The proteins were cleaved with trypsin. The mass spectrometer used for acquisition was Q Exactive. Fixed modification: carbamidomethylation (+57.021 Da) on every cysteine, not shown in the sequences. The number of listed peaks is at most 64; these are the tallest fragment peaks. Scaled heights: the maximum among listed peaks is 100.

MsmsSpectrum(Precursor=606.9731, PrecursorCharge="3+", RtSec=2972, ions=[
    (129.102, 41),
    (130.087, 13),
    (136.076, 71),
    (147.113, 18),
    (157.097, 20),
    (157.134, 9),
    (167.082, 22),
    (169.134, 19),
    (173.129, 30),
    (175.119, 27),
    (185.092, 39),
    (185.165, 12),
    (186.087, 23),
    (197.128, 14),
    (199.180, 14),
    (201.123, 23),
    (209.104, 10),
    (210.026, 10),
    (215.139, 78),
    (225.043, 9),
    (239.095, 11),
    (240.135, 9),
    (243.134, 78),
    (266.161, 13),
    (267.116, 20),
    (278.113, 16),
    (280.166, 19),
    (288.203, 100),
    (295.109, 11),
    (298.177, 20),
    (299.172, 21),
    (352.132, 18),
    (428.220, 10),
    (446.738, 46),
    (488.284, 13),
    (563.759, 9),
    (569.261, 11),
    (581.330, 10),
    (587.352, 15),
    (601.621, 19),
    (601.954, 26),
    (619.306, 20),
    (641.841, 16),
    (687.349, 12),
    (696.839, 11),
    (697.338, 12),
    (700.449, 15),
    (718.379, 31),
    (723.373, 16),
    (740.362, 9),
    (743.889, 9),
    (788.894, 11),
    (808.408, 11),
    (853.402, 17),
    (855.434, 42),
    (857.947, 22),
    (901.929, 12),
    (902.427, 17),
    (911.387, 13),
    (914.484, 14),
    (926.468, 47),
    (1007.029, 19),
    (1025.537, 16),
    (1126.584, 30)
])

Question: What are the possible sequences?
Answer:
#1 IEMYGVTVAHVTDDLR [secure, 99%]

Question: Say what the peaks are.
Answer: y2+ at 288.203; a2+ at 215.139; b2+ at 243.134; Y immonium at 136.076; y8+ at 926.468; y7+ at 855.434; internal GV-CO at 129.102; y6+ at 718.379; internal VT-CO at 173.129; y10+ at 1126.584; y1+ at 175.119; internal VT at 201.123; internal MY-CO at 267.116; y5+ at 619.306; internal GV at 157.097; internal MYG at 352.132; y9+ at 1025.537; y12++ at 641.841; y13++ at 723.373; y14++ at 788.894; internal MY at 295.109; internal AH at 209.104; y7++ at 428.220